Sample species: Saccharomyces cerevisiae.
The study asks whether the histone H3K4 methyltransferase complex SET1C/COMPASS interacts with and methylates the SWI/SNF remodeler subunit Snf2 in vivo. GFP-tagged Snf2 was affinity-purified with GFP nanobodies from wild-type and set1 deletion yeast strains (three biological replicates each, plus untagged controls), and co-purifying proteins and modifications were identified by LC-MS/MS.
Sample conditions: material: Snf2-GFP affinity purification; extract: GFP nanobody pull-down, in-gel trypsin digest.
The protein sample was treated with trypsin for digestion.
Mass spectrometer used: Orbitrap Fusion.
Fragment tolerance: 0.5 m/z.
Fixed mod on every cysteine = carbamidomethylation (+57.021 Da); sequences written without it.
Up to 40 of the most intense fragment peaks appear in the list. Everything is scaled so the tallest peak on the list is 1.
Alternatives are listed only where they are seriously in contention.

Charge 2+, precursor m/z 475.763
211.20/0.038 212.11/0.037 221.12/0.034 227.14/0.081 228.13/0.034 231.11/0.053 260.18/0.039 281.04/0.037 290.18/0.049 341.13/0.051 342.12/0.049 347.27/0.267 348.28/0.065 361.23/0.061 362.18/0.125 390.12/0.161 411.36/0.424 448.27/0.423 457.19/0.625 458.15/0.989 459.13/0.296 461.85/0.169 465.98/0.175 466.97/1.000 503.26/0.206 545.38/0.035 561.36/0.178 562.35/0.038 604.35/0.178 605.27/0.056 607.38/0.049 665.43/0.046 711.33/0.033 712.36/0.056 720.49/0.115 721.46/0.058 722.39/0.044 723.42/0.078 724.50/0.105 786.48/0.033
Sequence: (+27.99)-TPYLTSLK (confidence 0.85)
Modified residues: formylation on the N-terminus; Chemical formula: C44H71N9O14; Matched intensity: 50%; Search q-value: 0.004; Protein match: SWI/SNF chromatin-remodeling complex subunit SWI1 (SWI1, P09547); Protein positions: 882-889; Stretches of unproven order: L7-K8
Ions assigned:
- 260.18: y2+
- 347.27: y3+
- 448.27: y4+
- 561.36: y5+
- 724.50: y6+
- 411.36: y7++
- 227.14: b2+
- 390.12: b3+
- 503.26: b4+
- 604.35: b5+
- 786.48: b7-H2O+
- 362.18: a3+
- 466.97: precursor-H2O++
- 562.35: y5+ M+1
- 605.27: b5+ M+1